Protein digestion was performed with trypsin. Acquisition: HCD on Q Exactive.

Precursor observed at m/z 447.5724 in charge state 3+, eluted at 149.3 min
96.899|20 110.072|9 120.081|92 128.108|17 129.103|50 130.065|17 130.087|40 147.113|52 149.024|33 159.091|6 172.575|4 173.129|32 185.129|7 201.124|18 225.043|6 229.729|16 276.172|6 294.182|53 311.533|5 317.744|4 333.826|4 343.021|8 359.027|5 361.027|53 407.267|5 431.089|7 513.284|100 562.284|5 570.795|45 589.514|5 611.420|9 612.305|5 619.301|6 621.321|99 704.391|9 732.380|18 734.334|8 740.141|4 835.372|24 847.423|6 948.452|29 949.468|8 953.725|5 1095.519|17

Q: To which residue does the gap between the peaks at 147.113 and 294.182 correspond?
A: The two peaks differ by 147.069; this matches phenylalanine (F), residue mass 147.068.

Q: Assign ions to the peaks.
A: immonium F at 120.081; y(1)-H2O at 129.103; y(1)-NH3 at 130.087; y(1) at 147.113; immonium W at 159.091; a(2) at 173.129; b(2) at 201.124; y(2)-H2O at 276.172; y(2) at 294.182; y(3) at 407.267; y(7)++ at 513.284; y(8)-NH3++ at 562.284; y(8)++ at 570.795; int. FREW at 619.301; y(9)++ at 621.321

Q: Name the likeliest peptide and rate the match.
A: VTDFREWIFK
Estimated probability: 99%
Other possibilities: none close

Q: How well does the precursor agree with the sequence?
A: Calculation gives m/z 447.5714, hence an error of +2.2 ppm.